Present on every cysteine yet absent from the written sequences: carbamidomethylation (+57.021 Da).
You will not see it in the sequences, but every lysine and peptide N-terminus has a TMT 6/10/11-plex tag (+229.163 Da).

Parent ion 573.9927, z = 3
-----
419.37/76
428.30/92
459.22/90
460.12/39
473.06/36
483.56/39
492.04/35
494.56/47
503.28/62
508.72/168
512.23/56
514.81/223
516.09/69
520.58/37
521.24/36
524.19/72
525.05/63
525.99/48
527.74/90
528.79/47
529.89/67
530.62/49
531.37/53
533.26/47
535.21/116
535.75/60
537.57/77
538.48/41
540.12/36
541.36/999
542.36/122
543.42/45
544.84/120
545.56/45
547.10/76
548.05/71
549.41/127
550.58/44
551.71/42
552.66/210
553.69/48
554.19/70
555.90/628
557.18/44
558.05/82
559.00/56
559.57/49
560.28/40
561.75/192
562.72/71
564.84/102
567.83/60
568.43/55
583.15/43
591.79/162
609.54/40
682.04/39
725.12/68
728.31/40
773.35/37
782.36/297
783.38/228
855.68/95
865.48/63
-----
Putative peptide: QQNQHPEKPR
Confidence in the match: 0.90
Monoisotopic mass: 1718.9582 Da
Intensity explained: 4%
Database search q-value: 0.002
Protein: Pericentriolar material 1 protein (Pcm1, Q9R0L6)
Taxon: Mus musculus
Order taken from the database: Q1-Q4, P6-R10
Peaks accounted for: 428.30 [y5++] | 728.31 [b4] | 855.68 [y5] | 865.48 [b5]

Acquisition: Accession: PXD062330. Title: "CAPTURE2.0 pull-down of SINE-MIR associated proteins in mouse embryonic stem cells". The sample was sourced from Mus musculus. Conditions of this sample: strain: embryonic stem cells; material: cells; extract: CAPTURE2.0 biotin pull-down (biotinylated dCas9 with MIR-targeting sgRNAs). The protease used was trypsin. Recorded with CID fragmentation (instrument: Orbitrap Eclipse). Fragment m/z values are accurate only to about 0.5.